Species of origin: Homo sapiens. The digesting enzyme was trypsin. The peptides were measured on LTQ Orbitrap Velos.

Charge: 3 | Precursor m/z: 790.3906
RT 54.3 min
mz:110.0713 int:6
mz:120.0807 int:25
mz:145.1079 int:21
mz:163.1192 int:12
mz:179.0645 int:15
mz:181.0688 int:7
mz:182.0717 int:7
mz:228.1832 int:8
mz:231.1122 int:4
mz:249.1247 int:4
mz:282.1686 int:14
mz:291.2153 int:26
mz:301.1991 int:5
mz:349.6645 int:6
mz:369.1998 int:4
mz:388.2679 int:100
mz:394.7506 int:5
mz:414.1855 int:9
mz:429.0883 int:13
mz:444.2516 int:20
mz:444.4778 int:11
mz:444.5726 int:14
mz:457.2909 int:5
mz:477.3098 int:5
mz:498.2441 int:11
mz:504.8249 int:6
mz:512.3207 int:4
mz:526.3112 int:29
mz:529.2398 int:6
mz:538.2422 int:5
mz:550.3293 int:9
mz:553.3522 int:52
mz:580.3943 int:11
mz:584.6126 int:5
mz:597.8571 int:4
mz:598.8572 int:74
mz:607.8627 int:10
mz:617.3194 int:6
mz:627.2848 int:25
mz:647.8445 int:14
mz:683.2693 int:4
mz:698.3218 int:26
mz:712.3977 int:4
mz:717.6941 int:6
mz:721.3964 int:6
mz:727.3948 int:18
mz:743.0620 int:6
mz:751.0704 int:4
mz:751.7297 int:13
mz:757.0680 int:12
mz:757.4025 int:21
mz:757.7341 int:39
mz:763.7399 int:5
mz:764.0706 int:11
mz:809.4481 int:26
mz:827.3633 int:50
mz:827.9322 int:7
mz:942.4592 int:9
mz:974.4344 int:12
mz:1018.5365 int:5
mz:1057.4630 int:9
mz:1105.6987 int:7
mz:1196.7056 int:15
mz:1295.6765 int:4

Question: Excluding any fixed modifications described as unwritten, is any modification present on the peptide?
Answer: Yes - an iTRAQ 4-plex tag on the N-terminus, an iTRAQ 4-plex tag on K12, carbamidomethylation on C13, phosphorylation on S14 and an iTRAQ 4-plex tag on K16.

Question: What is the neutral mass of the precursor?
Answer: 2368.150 Da; that is (m/z − 1.00728) times 3.

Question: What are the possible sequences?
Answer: [iTRAQ4plex]-HSEEAEFTPPLK[iTRAQ4plex]C[Carbamidomethyl]S[Phospho]PK[iTRAQ4plex] - very high

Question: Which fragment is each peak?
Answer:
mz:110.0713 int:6 imm(H)
mz:120.0807 int:25 imm(F)
mz:145.1079 int:21 intact tag
mz:163.1192 int:12 n/a
mz:179.0645 int:15 n/a
mz:181.0688 int:7 n/a
mz:182.0717 int:7 n/a
mz:228.1832 int:8 n/a
mz:231.1122 int:4 internal FT-H2O
mz:249.1247 int:4 internal FT
mz:282.1686 int:14 b(1)
mz:291.2153 int:26 y(1)
mz:301.1991 int:5 n/a
mz:349.6645 int:6 b(5)²⁺
mz:369.1998 int:4 b(2)
mz:388.2679 int:100 y(2)
mz:394.7506 int:5 n/a
mz:414.1855 int:9 b(6)²⁺
mz:429.0883 int:13 n/a
mz:444.2516 int:20 n/a
mz:444.4778 int:11 n/a
mz:444.5726 int:14 n/a
mz:457.2909 int:5 y(3)-H3PO4
mz:477.3098 int:5 n/a
mz:498.2441 int:11 b(3)
mz:504.8249 int:6 n/a
mz:512.3207 int:4 n/a
mz:526.3112 int:29 n/a
mz:529.2398 int:6 b(8)-H2O²⁺
mz:538.2422 int:5 b(8)²⁺
mz:550.3293 int:9 y(7)-H3PO4²⁺
mz:553.3522 int:52 n/a
mz:580.3943 int:11 internal PPLK[iTRAQ4plex]
mz:584.6126 int:5 n/a
mz:597.8571 int:4 n/a
mz:598.8572 int:74 y(8)-H3PO4²⁺
mz:607.8627 int:10 n/a
mz:617.3194 int:6 y(4)-H3PO4
mz:627.2848 int:25 b(4)
mz:647.8445 int:14 y(8)²⁺
mz:683.2693 int:4 n/a
mz:698.3218 int:26 b(5)
mz:712.3977 int:4 n/a
mz:717.6941 int:6 n/a
mz:721.3964 int:6 n/a
mz:727.3948 int:18 n/a
mz:743.0620 int:6 n/a
mz:751.0704 int:4 n/a
mz:751.7297 int:13 n/a
mz:757.0680 int:12 n/a
mz:757.4025 int:21 n/a
mz:757.7341 int:39 prec-H3PO4³⁺
mz:763.7399 int:5 n/a
mz:764.0706 int:11 n/a
mz:809.4481 int:26 n/a
mz:827.3633 int:50 b(6)
mz:827.9322 int:7 b(12)²⁺
mz:942.4592 int:9 b(14)-H3PO4²⁺
mz:974.4344 int:12 b(7)
mz:1018.5365 int:5 n/a
mz:1057.4630 int:9 b(8)-H2O
mz:1105.6987 int:7 n/a
mz:1196.7056 int:15 y(8)-H3PO4
mz:1295.6765 int:4 n/a

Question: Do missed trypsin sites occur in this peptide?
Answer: 1 left uncut: after K12.

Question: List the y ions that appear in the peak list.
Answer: y1, y2 and y8.

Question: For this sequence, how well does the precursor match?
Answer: Taking 790.3906 as the calculated m/z, the error equals 0.0 ppm.